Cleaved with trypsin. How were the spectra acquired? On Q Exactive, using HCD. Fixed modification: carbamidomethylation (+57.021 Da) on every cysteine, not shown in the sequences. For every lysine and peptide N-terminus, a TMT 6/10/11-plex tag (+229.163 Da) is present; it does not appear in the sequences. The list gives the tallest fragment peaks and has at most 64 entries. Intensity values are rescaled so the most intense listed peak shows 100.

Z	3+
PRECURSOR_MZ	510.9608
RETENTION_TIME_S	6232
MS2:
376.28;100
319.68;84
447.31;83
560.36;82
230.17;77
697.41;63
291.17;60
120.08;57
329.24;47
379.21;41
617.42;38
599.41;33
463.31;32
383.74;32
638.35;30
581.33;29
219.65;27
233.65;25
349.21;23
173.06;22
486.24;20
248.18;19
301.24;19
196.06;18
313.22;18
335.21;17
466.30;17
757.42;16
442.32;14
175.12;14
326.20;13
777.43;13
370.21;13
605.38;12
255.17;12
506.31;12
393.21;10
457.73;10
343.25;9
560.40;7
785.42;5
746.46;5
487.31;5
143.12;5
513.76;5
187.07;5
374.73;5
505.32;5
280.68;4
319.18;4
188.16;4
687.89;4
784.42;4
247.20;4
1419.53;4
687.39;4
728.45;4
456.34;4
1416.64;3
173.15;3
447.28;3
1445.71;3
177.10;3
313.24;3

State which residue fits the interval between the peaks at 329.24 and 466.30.
For a gap of 137.06, the match is histidine (H), with residue mass 137.06.

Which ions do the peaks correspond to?
y1 (376.28), y2 (447.31), y3 (560.40), y4 (617.42), y5 (746.46), b1 (329.24), b2 (466.30), b2^2 (233.65), b3 (581.33), b3^2 (291.17), b4 (638.35), b4^2 (319.68), b5 (785.42), b5^2 (393.21), b6^2 (457.73), b7^2 (486.24), y4-18 (599.41), y5-18 (728.45), a1 (301.24), a5 (757.42), internal-DG (173.06), internal-EG (187.07), immonium F (120.08), whole tag (230.17)

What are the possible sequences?
VHDGFEGLAK
Conf.: firm

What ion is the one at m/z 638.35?
m/z 638.35 represents b4, namely the first 4 residues (VHDG), charge 1+.